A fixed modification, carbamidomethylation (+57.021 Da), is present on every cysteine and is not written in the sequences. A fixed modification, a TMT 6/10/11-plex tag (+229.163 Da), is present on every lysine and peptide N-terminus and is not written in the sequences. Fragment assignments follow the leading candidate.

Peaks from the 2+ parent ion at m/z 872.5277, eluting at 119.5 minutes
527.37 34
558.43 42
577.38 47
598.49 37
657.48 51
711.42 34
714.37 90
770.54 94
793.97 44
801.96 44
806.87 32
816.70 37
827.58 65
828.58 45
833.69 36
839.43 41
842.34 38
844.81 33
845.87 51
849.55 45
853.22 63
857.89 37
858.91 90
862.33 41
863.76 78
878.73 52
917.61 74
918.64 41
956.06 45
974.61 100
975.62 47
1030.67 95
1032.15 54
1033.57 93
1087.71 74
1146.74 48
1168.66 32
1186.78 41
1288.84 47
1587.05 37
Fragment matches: 577.38 [y3] | 714.37 [y4] | 827.58 [y5] | 974.61 [y6] | 1087.71 [y7] | 1186.78 [y8] | 558.43 [b3] | 657.48 [b4] | 770.54 [b5] | 917.61 [b6] | 1030.67 [b7] | 863.76 [precursor-H2O++] | 828.58 [y5 isotope] | 918.64 [b6 isotope] | 975.62 [y6 isotope]
Peptide candidates:
  NITVLFLHSNK	99%
Elemental formula: C75[13C]8H136N18[15N]2O20
Mass error: -2.3 ppm
Backbone bonds with an ion: 6 of 10
Organism: Homo sapiens

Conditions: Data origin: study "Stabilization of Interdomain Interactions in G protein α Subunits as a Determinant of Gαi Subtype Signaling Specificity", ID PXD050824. This one is from Homo sapiens. Digested with trypsin. How were the spectra acquired? On Orbitrap Fusion, using CID. Fragment tolerance: 0.5 m/z.